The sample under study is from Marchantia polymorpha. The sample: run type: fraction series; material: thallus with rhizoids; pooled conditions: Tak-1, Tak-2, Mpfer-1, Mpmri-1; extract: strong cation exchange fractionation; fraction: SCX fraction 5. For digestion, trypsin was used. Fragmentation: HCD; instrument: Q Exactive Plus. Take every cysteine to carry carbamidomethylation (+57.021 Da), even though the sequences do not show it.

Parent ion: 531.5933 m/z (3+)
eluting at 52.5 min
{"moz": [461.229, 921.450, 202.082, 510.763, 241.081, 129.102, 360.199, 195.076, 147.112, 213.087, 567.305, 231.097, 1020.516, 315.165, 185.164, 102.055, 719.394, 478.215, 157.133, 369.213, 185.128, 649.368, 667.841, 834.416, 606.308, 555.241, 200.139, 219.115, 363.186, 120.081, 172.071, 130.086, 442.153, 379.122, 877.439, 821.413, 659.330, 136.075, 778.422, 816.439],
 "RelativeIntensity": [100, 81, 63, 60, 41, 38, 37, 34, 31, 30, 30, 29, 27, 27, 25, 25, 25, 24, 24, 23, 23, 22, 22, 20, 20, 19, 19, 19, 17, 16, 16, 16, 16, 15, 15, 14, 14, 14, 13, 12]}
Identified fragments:
| m/z | ion |
|---|---|
| 461.23 | y8(2+) |
| 921.45 | y8 |
| 202.08 | int(SN) |
| 510.76 | y9(2+) |
| 241.08 | b2-H2O |
| 129.10 | y1-H2O |
| 360.20 | y6(2+) |
| 147.11 | y1 |
| 567.31 | y10(2+) |
| 231.10 | a2 |
| 1020.52 | y9 |
| 315.17 | int(SNL) |
| 102.06 | a1 |
| 719.39 | y6 |
| 478.22 | y4 |
| 667.84 | y12(2+) |
| 834.42 | y7 |
| 606.31 | y5 |
| 555.24 | b5-H2O |
| 363.19 | y3 |
| 130.09 | y1-NH3 |
| 442.15 | b4-H2O |
| 659.33 | y12-NH3(2+) |
Match: EESNLVSDLKDSEK [very strong]
PTMs: none; Molecular formula: C65H109N17O29; Explained intensity: 70%; Backbone bonds with an ion: 10 of 13; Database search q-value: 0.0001; From protein: CRAL-TRIO domain-containing protein (AXG93_725s1210, A0A176WGG7); Residues: 107-120; Taxon: Marchantia polymorpha; Measured neutral mass: 1591.758 Da; Stretches of unproven order: S3-N4, S12-E13